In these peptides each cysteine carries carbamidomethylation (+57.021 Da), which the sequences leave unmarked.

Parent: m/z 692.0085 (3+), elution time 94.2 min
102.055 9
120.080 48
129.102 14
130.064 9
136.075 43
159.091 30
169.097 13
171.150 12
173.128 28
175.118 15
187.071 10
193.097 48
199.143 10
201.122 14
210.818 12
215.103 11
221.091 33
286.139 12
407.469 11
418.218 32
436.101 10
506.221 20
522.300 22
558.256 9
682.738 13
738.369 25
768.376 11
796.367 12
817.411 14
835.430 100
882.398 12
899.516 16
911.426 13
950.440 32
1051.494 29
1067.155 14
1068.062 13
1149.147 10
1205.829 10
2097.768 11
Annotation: y1 +R (175.118), y4 +TVF (522.300), y6 +TD (738.369), y7 +P (835.430), y7^2 (418.218), y8 +D (950.440), y9 +T (1051.494), b2 +GY (221.091), b5 +ADV (506.221), y7-H2O (817.411), a2 (193.097), VV-CO internal (171.150), SL-CO internal (173.128), AD internal (187.071), VV internal (199.143), SL internal (201.122), DV internal (215.103), ADV internal (286.139), immonium F (120.080), immonium Y (136.075)
Putative peptide: GYADVVAFSLTDPTDTVFR - 0.90
PTMs: none
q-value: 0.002
Protein: Dirigent protein (MARPO_0072s0041, A0A2R6WN70)
Position in protein: 150-168
Protein's organism: Marchantia polymorpha
Precursor neutral mass: 2073.004 Da
Residues whose order the peaks leave open: G1-Y2, A3-V5, V6-L10, T14-D15, T16-F18

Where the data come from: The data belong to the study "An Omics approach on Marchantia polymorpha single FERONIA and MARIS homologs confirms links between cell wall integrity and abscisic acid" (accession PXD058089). organism=Marchantia polymorpha. Experimental condition: run type: fraction series; material: thallus with rhizoids; pooled conditions: Tak-1, Tak-2, Mpfer-1, Mpmri-1; extract: strong cation exchange fractionation; fraction: SCX fraction 6. Proteins were proteolysed with trypsin. MS/MS on Q Exactive Plus, fragmentation by HCD.